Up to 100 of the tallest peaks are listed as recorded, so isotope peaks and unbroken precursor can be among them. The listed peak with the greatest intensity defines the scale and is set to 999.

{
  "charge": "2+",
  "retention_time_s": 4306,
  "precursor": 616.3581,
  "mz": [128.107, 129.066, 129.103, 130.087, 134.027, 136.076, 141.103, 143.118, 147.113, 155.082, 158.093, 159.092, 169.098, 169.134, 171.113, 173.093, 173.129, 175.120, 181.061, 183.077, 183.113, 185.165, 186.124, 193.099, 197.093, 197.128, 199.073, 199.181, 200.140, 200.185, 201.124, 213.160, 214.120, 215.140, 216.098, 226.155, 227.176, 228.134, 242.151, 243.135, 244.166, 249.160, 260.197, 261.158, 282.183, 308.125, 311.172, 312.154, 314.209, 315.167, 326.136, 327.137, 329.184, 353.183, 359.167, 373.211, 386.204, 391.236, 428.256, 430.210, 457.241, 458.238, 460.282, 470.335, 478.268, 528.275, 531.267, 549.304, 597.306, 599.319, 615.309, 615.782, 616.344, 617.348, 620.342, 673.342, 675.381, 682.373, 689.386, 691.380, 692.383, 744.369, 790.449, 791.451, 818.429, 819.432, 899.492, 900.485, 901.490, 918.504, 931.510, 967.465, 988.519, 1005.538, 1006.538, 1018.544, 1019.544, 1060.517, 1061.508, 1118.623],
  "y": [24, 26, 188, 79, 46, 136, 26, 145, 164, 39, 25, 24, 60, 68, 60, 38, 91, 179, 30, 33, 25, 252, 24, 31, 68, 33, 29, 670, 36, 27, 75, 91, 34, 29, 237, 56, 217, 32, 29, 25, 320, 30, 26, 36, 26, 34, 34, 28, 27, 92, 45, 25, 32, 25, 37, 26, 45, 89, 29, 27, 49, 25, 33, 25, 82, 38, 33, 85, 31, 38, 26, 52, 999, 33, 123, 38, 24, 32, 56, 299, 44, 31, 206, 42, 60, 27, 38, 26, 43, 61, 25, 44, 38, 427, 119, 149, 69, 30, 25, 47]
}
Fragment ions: y1-H2O (129.103), y1-NH3 (130.087), VA-CO internal (143.118), y1 (147.113), VA internal (171.113), IS-CO internal (173.129), IS-H2O internal (183.113), a2 (199.181), QV-CO internal (200.140), a2 iso1 (200.185), IS internal (201.124), AAA internal (214.120), SQ internal (216.098), y2-H2O (226.155), b2 (227.176), QV internal (228.134), VAA internal (242.151), y2 (244.166), ISQ-H2O internal (311.172), b3 (314.209), SQV internal (315.167), ISQ internal (329.184), SQVA internal (386.204), y3 (391.236), y4 (478.268), y5 (549.304), y6 (620.342), y7 (691.380), y7 iso1 (692.383), y8 (790.449), y8 iso1 (791.451), y9 (918.504), y10-NH3 (988.519), y10 (1005.538), y10 iso1 (1006.538), y11 (1118.623)
Proposed peptide: IISQVAAASFPK
Probability: 0.99
PTMs: none
Mass error: +3.6 ppm
Explained intensity: 53%
Taxon: Bombyx mori

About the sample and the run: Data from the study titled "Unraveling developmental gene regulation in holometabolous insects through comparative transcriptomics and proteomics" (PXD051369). This sample is of Bombyx mori origin. Sample conditions: material: whole animal; time: pupa, day 3 post-pupation; stage: pupa. Protein cleavage by trypsin. Recorded with HCD fragmentation (instrument: Orbitrap Exploris 480).